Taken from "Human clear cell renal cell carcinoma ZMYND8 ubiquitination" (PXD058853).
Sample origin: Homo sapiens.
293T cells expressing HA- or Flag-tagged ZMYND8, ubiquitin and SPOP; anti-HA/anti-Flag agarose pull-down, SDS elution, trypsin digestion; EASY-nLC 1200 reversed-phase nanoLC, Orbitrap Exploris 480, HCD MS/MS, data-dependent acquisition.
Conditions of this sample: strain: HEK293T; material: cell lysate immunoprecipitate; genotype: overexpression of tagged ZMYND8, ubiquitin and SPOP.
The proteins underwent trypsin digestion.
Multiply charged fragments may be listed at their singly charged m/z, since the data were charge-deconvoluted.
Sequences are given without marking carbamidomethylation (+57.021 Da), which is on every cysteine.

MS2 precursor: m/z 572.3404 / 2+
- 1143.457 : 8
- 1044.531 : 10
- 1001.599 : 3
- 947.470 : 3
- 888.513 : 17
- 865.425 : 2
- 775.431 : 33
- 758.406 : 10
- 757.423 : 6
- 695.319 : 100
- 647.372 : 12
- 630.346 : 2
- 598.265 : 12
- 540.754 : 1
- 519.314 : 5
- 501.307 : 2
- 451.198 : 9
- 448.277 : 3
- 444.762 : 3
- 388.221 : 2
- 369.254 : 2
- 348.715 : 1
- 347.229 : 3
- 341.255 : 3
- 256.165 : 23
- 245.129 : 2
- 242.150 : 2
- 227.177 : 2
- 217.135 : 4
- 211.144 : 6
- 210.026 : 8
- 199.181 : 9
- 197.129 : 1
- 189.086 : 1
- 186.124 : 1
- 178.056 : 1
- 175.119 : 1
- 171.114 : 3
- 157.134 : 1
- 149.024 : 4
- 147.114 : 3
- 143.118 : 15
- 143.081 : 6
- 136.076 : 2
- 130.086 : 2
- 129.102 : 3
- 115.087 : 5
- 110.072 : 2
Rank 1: AALIQQATTVK
Estimated confidence: confident, 99%
Modified residues: none
Elemental formula: C50H90N14O16
Theoretical neutral mass: 1142.6659 Da
Intensity explained: 42%
Backbone bonds with an ion: 8 of 10
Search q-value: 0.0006
From protein: Large ribosomal subunit protein uL6 (RPL9, P32969)
Protein positions: 158-168
Taxon: Homo sapiens
Specificity: one end was not made by the enzyme
Labelled peaks:
- 1143.457 : 8 (n/a)
- 1044.531 : 10 (n/a)
- 1001.599 : 3 (y_9)
- 947.470 : 3 (n/a)
- 888.513 : 17 (y_8)
- 865.425 : 2 (n/a)
- 775.431 : 33 (y_7)
- 758.406 : 10 (y_7-NH3)
- 757.423 : 6 (y_7-H2O)
- 695.319 : 100 (n/a)
- 647.372 : 12 (y_6)
- 630.346 : 2 (y_6-NH3)
- 598.265 : 12 (n/a)
- 540.754 : 1 (n/a)
- 519.314 : 5 (y_5)
- 501.307 : 2 (y_9 2+)
- 451.198 : 9 (n/a)
- 448.277 : 3 (y_4)
- 444.762 : 3 (y_8 2+)
- 388.221 : 2 (y_7 2+)
- 369.254 : 2 (b_4)
- 348.715 : 1 (n/a)
- 347.229 : 3 (y_3)
- 341.255 : 3 (a_4)
- 256.165 : 23 (b_3)
- 245.129 : 2 (n/a)
- 242.150 : 2 (n/a)
- 227.177 : 2 (n/a)
- 217.135 : 4 (n/a)
- 211.144 : 6 (n/a)
- 210.026 : 8 (n/a)
- 199.181 : 9 (n/a)
- 197.129 : 1 (n/a)
- 189.086 : 1 (n/a)
- 186.124 : 1 (n/a)
- 178.056 : 1 (n/a)
- 175.119 : 1 (n/a)
- 171.114 : 3 (n/a)
- 157.134 : 1 (n/a)
- 149.024 : 4 (n/a)
- 147.114 : 3 (y_1)
- 143.118 : 15 (n/a)
- 143.081 : 6 (b_2)
- 136.076 : 2 (n/a)
- 130.086 : 2 (y_1-NH3)
- 129.102 : 3 (y_1-H2O)
- 115.087 : 5 (a_2)
- 110.072 : 2 (n/a)